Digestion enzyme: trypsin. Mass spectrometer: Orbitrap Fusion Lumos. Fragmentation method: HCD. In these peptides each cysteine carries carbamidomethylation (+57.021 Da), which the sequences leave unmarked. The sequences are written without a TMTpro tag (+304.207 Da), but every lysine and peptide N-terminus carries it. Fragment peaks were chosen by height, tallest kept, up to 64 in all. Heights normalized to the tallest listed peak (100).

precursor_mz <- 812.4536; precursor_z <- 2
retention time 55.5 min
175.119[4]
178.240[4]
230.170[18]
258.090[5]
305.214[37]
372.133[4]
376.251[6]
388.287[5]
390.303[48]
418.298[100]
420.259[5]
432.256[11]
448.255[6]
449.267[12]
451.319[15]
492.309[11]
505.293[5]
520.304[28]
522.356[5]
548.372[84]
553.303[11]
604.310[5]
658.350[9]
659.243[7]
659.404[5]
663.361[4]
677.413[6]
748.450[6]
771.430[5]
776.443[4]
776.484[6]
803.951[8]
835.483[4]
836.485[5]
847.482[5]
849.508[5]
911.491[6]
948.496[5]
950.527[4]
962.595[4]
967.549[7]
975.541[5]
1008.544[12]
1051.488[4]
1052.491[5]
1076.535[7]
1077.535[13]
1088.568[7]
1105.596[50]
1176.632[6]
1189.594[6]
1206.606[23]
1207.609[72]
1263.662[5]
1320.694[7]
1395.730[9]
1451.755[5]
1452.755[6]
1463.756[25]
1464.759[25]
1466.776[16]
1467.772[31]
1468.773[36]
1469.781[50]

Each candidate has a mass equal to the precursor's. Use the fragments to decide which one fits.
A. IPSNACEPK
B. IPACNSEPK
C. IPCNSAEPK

Answer: C
Matched fragment ions of the b and y series: 6 for A, 6 for B and 8 for C.

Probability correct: 99%
Assignments:
cleaved tag: 305.214
internal PCN: 372.133
a1: 390.303
b1: 418.298
y1: 451.319
y2: 548.372
internal PCNSAE: 659.243
y3-H2O: 659.404
y3: 677.413
y4: 748.450
y5: 835.483
y5 13C: 836.485
b7: 1076.535
y8: 1206.606
Probable second peptide in the scan: GSAPPGPVPEGSIR, charge 2, m/z 812.95; its peaks: y1 175.119, y4 432.256, b2 449.267, b3 520.304, y6 658.350, b6 771.430, y9 911.491, b8 967.549, y10 1008.544, y11 1105.596, y12 1176.632, y13 1263.662